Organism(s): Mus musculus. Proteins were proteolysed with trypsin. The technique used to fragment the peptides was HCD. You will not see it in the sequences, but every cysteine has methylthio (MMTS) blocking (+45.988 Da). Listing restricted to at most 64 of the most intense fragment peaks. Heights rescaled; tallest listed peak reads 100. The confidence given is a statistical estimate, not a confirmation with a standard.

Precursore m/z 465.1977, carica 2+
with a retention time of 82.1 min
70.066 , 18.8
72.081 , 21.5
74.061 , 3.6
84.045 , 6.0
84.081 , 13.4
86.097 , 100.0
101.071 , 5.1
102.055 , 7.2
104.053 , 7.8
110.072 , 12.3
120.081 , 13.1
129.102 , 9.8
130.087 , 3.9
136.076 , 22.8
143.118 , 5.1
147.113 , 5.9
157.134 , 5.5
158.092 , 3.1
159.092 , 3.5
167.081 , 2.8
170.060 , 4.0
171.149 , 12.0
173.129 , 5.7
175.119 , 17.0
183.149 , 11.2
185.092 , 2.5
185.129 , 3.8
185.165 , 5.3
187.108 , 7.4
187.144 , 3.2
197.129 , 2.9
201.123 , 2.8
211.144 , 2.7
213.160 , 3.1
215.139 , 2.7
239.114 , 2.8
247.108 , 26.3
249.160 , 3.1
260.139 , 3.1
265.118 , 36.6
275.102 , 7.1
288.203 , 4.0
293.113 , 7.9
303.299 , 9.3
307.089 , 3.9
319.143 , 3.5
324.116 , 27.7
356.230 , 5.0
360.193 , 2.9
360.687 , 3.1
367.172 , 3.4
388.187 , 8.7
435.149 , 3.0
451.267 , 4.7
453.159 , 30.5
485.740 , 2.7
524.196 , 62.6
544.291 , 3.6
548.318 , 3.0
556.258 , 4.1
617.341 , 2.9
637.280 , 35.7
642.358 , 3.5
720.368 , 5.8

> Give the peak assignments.
175.119 y1; 324.116 y2; 453.159 y3; 524.196 y4; 637.280 y5; 319.143 y5++; 293.113 b2; 158.092 y1-NH3; 307.089 y2-NH3; 435.149 y3-H2O; 275.102 b2-H2O; 388.187 b3-H2O; 102.055 a1; 265.118 a2; 157.134 int(LA-CO); 185.129 int(LA); 84.045 immonium E-H2O; 86.097 immonium L/I; 136.076 immonium Y

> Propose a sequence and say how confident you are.
EYLAECR
Match confidence: very strong